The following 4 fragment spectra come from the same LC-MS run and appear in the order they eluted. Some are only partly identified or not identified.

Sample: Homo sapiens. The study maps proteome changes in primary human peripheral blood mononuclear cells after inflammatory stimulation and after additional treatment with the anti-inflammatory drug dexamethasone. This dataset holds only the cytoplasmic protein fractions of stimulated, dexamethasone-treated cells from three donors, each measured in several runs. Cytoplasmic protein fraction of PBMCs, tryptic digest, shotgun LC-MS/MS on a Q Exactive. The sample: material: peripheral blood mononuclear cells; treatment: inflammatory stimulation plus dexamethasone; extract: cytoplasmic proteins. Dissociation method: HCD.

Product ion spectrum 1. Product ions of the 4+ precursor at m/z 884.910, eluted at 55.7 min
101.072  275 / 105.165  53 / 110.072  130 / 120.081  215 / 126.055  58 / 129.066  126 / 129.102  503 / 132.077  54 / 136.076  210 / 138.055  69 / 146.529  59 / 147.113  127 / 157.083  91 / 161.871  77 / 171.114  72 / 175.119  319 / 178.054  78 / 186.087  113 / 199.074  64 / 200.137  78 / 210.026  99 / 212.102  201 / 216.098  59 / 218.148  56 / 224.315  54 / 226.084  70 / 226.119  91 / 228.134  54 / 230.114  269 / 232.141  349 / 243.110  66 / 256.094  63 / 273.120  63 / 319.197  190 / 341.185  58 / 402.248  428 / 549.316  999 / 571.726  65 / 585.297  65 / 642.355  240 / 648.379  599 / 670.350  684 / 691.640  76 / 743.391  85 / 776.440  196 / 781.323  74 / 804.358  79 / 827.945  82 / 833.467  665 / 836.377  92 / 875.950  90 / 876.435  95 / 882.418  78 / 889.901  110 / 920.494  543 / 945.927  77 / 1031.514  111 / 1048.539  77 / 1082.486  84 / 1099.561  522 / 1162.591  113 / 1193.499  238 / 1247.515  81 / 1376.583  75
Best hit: KLGTDKC(cam)DN(deam)SSMSLQMGYTQGANQSGQVFGLGR (0.30); else KLGTDKC(cam)DNSSMSLQ(deam)MGYTQGANQSGQVFGLGR (0.25); else KLGTDKC(cam)DNSSMSLQMGYTQ(deam)GANQSGQVFGLGR (0.25); else KLGTDKC(cam)DNSSMSLQMGYTQGAN(deam)QSGQVFGLGR (0.05); else something else (0.15)
Positional isomers that this scan does not fully resolve.
Marked peaks for the first candidate: Imm-Q = 101.072, Imm-F = 120.081, GA internal = 129.066, Imm-Y = 136.076, LG internal = 171.114, y1 = 175.119, QG internal = 186.087, QV-CO internal = 200.137, TQ-H2O internal = 212.102, QS internal = 216.098, QV internal = 228.134, TQ internal = 230.114, y2 = 232.141, NQ internal = 243.110, QSG internal = 273.120, y4 = 402.248, y5 = 549.316, y6 = 648.379, y7 = 776.440, y8 = 833.467, y9 = 920.494, y10-NH3 = 1031.514, y10 = 1048.539, y11 = 1162.591

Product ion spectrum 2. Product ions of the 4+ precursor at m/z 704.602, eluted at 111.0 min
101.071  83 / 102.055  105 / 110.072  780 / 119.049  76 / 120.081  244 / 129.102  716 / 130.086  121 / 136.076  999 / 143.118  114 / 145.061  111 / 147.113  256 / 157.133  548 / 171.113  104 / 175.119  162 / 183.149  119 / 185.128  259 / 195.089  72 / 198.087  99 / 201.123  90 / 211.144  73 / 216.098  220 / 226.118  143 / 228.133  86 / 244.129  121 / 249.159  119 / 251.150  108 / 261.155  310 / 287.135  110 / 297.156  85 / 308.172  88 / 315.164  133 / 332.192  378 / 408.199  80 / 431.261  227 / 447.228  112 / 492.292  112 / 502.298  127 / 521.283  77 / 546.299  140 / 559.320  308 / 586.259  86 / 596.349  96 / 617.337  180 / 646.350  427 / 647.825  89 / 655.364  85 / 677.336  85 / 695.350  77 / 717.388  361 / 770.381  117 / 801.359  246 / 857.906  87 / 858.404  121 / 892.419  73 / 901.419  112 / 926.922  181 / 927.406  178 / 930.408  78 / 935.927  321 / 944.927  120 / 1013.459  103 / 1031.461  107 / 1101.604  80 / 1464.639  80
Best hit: AIIGHYDC(cam)TYGGGVHLSSPLASGAVANK (0.99)
Cleavages seen: 17 of 27 | Order not shown by the fragments: A1-I2, I3-H5, Y6-D7, Y10-H15, P19-L20
Marked peaks: Imm-H = 110.072, y1-H2O = 129.102, y1-NH3 = 130.086, Imm-Y = 136.076, IG-CO internal = 143.118, SG internal = 145.061, y1 = 147.113, a2 = 157.133, IG internal = 171.113, PL-CO internal = 183.149, b2 = 185.128, GH internal = 195.089, ASG-H2O internal = 198.087, LS internal = 201.123, PL internal = 211.144, ASG internal = 216.098, GAV internal = 228.133, y2-NH3 = 244.129, HL internal = 251.150, y2 = 261.155, ASGA internal = 287.135, IGH internal = 308.172, y3-NH3 = 315.164, y3 = 332.192, y4 = 431.261, b5 = 492.292, y5 = 502.298, y6 = 559.320, y7 = 646.350, y8 = 717.388, b7 = 770.381, b15^2 = 801.359, b16^2 = 857.906, b16^2+i = 858.404, b17-H2O^2 = 892.419, b17^2 = 901.419, b8 = 930.408, b18-H2O^2 = 935.927, b18^2 = 944.927, b9-H2O = 1013.459, b9 = 1031.461

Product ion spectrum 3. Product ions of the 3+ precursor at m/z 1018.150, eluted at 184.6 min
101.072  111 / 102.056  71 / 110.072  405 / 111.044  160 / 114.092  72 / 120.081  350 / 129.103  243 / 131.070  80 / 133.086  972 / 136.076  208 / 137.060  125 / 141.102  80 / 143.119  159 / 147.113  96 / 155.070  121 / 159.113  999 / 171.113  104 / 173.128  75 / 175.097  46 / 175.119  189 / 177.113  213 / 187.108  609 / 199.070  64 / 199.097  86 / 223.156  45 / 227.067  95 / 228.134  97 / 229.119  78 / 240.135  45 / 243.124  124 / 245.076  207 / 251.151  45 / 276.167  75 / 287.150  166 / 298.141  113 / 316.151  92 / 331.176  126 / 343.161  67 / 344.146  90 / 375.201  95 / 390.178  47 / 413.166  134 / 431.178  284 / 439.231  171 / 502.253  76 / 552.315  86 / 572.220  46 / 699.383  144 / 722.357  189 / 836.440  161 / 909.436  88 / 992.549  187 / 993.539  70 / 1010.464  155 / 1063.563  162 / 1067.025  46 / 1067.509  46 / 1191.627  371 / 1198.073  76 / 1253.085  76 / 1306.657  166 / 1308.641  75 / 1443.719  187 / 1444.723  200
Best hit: SVEDVQNFLSDC(cam)TIHDGAAGVHFIYTR at M+1 (0.85); else something else (0.15)
Cleavages seen: 16 of 26 | Order not shown by the fragments: S1-V2, V5-F8, S10-D11, C12-I14, G17-A18, A19-V21
Marked peaks: Imm-Q = 101.072, Imm-E = 102.056, Imm-H = 110.072, Imm-F = 120.081, Imm-Y = 136.076, a2 = 159.113, y1 = 175.119, b2 = 187.108, IH-CO internal = 223.156, ED-H2O internal = 227.067, VQ internal = 228.134, VE internal = 229.119, ED internal = 245.076, IH internal = 251.151, y2 = 276.167, b3-H2O = 298.141, b3 = 316.151, DVQ internal = 343.161, VED internal = 344.146, NFL internal = 375.201, QNF internal = 390.178, b4-H2O = 413.166, b4 = 431.178, y3 = 439.231, y4 = 552.315, y5 = 699.383, y13^2 = 722.357, y6 = 836.440, y16^2 = 909.436, y18^2 = 1010.464, y9 = 1063.563, y19^2 = 1067.025, y11 = 1191.627, y22-NH3^2 = 1253.085, y12 = 1306.657, y13 = 1443.719, y13+i = 1444.723

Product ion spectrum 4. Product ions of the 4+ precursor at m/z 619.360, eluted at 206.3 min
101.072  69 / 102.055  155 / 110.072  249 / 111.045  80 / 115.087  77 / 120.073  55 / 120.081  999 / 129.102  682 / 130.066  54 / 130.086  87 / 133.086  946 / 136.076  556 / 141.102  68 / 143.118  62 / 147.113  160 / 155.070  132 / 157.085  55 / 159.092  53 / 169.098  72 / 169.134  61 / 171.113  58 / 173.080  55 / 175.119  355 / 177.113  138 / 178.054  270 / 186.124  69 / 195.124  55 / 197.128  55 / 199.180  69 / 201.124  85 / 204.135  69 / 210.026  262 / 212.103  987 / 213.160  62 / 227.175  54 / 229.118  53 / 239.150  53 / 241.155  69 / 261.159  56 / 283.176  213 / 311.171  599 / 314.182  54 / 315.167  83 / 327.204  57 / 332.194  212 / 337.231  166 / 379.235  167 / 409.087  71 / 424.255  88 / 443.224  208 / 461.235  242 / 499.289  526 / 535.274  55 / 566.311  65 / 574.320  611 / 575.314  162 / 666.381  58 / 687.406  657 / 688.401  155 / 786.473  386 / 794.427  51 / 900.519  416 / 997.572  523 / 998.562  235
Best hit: (carb)-MFKLVAQLYKIVPNVLLEQGK (0.90)
Cleavages seen: 9 of 20 | Order not shown by the fragments: M1-V12
Marked peaks: Imm-Q = 101.072, Imm-E = 102.055, Imm-F = 120.081, y1-H2O = 129.102, y1-NH3 = 130.086, Imm-Y = 136.076, VA-CO internal = 143.118, y1 = 147.113, VP-CO internal = 169.134, VA internal = 171.113, y2-H2O = 186.124, VP internal = 197.128, LL-CO internal = 199.180, y2 = 204.135, PN internal = 212.103, LV internal = 213.160, LL internal = 227.175, VPN internal = 311.171, y3-H2O = 314.182, y3-NH3 = 315.167, NVL internal = 327.204, y3 = 332.194, IVPN internal = 424.255, y4-H2O = 443.224, y4 = 461.235, y9^2 = 499.289, y5 = 574.320, PNVLLE internal = 666.381, y6 = 687.406, y7 = 786.473, y8 = 900.519, y9 = 997.572